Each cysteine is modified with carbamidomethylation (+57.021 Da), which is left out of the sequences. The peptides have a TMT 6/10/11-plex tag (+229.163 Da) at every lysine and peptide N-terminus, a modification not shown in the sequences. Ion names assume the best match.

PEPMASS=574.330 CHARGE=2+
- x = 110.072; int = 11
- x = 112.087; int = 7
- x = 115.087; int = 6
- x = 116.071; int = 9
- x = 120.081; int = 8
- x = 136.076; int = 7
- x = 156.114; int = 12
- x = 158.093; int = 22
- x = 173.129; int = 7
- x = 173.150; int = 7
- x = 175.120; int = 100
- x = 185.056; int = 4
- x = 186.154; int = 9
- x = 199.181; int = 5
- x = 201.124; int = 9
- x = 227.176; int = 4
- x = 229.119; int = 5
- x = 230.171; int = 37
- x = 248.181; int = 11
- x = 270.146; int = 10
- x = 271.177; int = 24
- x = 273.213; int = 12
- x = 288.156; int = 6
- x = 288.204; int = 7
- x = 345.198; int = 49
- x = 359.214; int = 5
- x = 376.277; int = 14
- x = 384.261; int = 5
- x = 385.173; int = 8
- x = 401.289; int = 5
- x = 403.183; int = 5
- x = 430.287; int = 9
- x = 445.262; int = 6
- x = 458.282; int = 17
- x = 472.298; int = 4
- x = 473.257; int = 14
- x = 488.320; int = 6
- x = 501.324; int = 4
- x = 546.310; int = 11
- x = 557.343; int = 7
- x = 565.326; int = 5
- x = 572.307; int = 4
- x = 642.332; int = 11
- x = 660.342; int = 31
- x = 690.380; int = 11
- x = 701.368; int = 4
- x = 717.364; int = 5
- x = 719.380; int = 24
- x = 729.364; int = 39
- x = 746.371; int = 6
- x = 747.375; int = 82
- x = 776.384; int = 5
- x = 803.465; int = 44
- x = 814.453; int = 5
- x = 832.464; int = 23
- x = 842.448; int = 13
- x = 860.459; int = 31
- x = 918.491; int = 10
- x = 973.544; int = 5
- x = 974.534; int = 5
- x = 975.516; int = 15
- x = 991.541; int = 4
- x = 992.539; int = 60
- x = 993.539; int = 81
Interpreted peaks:
  175.120 y1
  288.204 y2
  401.289 y3
  488.320 y4
  690.380 y6
  803.465 y7
  345.198 b1
  458.282 b2
  660.342 b4
  747.375 b5
  860.459 b6
  973.544 b7
  158.093 y1-17
  271.177 y2-17
  384.261 y3-17
  557.343 y5-18
  642.332 b4-18
  729.364 b5-18
  842.448 b6-18
  430.287 a2
  719.380 a5
  832.464 a6
  565.326 precursor-18^2+
  173.129 internal SL-28
  199.181 internal LL-28
  201.124 internal SL
  227.176 internal LL
  229.119 internal IN[+0.9840]
  270.146 internal SSL-18
  288.156 internal SSL
  403.183 internal IN[+0.9840]SS
  112.087 imm. R-17
  230.171 intact tag
  974.534 b7 isotope
Top hit: DIN[+0.9840]SSLLR (prob. 99%)
PTMs: deamidation on N3; Chemical formula: C46[13C]4H87N12[15N]O17; Explained intensity: 65%; Bonds covered: 6 of 7; Protein: Chromaffin granule amine transporter (Slc18a1, Q8R090); Residues whose order the peaks leave open: N3-S4

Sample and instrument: The sample analysed here came from Mus musculus. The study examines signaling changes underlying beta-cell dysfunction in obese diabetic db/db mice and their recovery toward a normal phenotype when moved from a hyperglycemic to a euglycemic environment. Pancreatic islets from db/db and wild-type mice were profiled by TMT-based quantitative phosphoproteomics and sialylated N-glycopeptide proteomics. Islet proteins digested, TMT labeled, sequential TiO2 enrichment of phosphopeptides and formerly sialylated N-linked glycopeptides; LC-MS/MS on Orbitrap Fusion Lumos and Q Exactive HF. Conditions of this sample: strain: C57BL/6J; material: pancreatic islets.